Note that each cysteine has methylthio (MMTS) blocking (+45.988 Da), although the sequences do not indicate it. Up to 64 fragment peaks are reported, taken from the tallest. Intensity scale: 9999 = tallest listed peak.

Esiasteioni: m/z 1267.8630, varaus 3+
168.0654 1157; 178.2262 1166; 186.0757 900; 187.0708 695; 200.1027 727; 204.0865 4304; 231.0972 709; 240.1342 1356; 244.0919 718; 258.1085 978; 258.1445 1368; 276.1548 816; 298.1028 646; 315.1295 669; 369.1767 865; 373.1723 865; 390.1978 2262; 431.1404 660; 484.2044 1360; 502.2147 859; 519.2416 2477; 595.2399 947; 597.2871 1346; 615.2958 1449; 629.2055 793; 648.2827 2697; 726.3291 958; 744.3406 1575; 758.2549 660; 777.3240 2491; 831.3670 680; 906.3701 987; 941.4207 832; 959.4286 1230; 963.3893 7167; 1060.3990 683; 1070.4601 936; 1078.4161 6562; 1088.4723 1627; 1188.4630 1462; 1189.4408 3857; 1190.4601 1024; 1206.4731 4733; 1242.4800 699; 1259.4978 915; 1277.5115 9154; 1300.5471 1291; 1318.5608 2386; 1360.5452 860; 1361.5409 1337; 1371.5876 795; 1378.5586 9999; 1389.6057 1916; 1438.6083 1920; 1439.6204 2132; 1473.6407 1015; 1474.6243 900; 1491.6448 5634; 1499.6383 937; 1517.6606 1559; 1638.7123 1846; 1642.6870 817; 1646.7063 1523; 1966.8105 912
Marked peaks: 276.15 [y2]; 390.20 [y3]; 519.24 [y4]; 648.28 [y5]; 777.32 [y6]; 906.37 [y7]; 963.39 [y8]; 1078.42 [y9]; 1206.47 [y10]; 1277.51 [y11]; 1378.56 [y12]; 1491.64 [y13]; 1638.71 [y14]; 258.14 [b2]; 502.21 [b4]; 615.30 [b5]; 744.34 [b6]; 831.37 [b7]; 959.43 [b8]; 1088.47 [b9]; 1318.56 [b11]; 1389.61 [b12]; 1517.66 [b13]; 1646.71 [b14]; 373.17 [y3-NH3]; 1060.40 [y9-H2O]; 1188.46 [y10-H2O]; 1189.44 [y10-NH3]; 1259.50 [y11-H2O]; 1360.55 [y12-H2O]; 1361.54 [y12-NH3]; 1473.64 [y13-H2O]; 1474.62 [y13-NH3]; 240.13 [b2-H2O]; 369.18 [b3-H2O]; 484.20 [b4-H2O]; 597.29 [b5-H2O]; 726.33 [b6-H2O]; 941.42 [b8-H2O]; 1070.46 [b9-H2O]; 1300.55 [b11-H2O]; 1371.59 [b12-H2O]; 1499.64 [b13-H2O]; 187.07 [internal EG]; 200.10 [internal AQ]; 231.10 [internal ET]; 244.09 [internal QD]; 258.11 [internal QE]; 315.13 [internal QEG]; 431.14 [internal EGED]
Candidates:
- EKEDIESQETEAQEGEDDTFLTAQDGEEEENEK | confident, 99%
Modified residues: none
Elemental formula: C153H233N39O74
Calculated monoisotopic mass: 3800.5668 Da
Error: +0.1 ppm
Share of listed intensity explained: 85%
Cleavages seen: 24 of 32
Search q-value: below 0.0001
Protein: SAFB-like transcription modulator (Sltm, Q8CH25)
Measured neutral mass: 3800.567 Da
Order not fixed by the main ion series: E1-K2, E3-D4, T10-E11, G15-T19, E32-K33

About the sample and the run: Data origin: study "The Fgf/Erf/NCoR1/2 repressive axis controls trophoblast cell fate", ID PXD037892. The sample analysed here came from Mus musculus. Anti-FLAG M2 co-immunoprecipitation from nuclear extracts of Tbl1x-3xFlag trophoblast stem cells; on-bead trypsin/LysC digestion; nano RSLC coupled to Orbitrap Fusion Lumos or Q Exactive HF. The sample: strain: TSGFP trophoblast stem cell line; material: trophoblast stem cells; genotype: Tbl1x-3xFlag overexpression; treatment: PD0325901; dose: 3 µM; extract: anti-FLAG co-immunoprecipitation of nuclear extract, on-bead digest; method: Orbitrap Fusion Lumos. Protease used: trypsin. The experiment used HCD for fragmentation.